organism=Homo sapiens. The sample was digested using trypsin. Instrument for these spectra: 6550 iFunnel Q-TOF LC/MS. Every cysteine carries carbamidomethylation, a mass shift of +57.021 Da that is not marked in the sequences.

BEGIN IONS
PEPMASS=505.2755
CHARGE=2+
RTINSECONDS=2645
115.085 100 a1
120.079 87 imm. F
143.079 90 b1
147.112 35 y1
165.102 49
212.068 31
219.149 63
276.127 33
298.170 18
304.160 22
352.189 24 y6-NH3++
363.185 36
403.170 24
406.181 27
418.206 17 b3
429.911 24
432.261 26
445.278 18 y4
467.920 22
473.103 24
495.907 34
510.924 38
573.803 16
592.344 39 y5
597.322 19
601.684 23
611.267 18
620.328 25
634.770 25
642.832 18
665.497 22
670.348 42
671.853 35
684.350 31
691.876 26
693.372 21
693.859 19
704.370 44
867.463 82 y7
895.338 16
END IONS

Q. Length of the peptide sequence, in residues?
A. It contains 8 residues.

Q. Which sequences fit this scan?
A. [Carbamyl]-VFQFLNAK (prob. 90%)

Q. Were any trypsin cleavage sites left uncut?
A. It has none.